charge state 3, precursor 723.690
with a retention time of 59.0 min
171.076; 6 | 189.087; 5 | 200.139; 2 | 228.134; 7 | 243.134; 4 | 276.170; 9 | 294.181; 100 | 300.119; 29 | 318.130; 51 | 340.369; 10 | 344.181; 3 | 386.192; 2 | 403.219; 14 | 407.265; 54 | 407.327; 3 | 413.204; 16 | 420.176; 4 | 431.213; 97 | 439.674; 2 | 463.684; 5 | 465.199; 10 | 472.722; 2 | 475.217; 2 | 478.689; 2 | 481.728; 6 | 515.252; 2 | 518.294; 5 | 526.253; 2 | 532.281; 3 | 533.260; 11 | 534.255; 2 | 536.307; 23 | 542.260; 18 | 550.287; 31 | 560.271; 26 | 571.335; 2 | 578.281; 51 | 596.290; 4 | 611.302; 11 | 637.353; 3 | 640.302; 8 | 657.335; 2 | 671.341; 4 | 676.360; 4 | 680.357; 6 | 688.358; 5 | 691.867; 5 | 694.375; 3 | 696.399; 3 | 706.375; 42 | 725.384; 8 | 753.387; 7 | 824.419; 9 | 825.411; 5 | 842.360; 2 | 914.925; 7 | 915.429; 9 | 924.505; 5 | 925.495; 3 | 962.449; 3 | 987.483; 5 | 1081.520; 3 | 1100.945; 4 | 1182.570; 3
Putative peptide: LNIPRDEQDTYAINSYTR
Match confidence: 90%
Molecular formula: C93H145N27O33; Monoisotopic mass: 2168.0498 Da; Matched intensity: 9%; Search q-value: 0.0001; Organism: Sus scrofa; Neutral mass: 2168.048 Da
Fragment annotation:
a2	200.139
b2	228.134
y2	276.170
y4	526.253
y5	640.302
y6	753.387
y7	824.419
y15(2+)	914.925
y15(2+) 13C	915.429
y16-H2O(2+)	962.449
y8	987.483
b9	1081.520
b10	1182.570

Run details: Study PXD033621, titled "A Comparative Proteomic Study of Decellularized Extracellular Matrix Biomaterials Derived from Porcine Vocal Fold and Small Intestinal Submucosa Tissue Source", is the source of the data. Organism of origin: Sus scrofa. Cleaved with trypsin. Tandem mass spectra were obtained on Orbitrap Fusion.